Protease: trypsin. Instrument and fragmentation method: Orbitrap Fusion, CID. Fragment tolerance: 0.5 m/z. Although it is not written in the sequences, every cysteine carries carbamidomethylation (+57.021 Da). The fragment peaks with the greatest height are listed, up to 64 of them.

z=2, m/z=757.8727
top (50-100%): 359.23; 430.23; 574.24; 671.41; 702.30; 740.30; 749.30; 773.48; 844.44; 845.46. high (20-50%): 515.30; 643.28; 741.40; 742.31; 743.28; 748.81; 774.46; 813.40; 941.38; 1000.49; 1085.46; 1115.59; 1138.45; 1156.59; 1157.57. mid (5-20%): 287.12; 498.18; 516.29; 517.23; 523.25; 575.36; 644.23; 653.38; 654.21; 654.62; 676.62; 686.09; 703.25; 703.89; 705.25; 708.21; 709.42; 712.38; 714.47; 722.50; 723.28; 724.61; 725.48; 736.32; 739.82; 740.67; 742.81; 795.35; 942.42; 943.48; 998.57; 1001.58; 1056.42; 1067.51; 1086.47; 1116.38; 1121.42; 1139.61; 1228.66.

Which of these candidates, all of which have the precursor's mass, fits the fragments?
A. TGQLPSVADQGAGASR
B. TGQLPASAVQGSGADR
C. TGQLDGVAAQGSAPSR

C fits best. Matched b and y ions: 3 for A, 4 for B and 20 for C.

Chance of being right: 0.90
Assignments:
mz,ion
359.23,y3
430.23,y4
517.23,y5
574.24,y6
702.30,y7
773.48,y8
844.44,y9
943.48,y10
1000.49,y11
1115.59,y12
1228.66,y13
287.12,b3
515.30,b5
671.41,b7
813.40,b9
941.38,b10
998.57,b11
1085.46,b12
1156.59,b13
498.18,b5-NH3
653.38,b7-H2O
654.21,b7-NH3
795.35,b9-H2O
1067.51,b12-H2O
643.28,a7
748.81,precursor-H2O++
516.29,b5 M+1
575.36,y6 M+1
703.25,y7 M+1
774.46,y8 M+1
845.46,y9 M+1
942.42,b10 M+1
1001.58,y11 M+1
1086.47,b12 M+1
1157.57,b13 M+1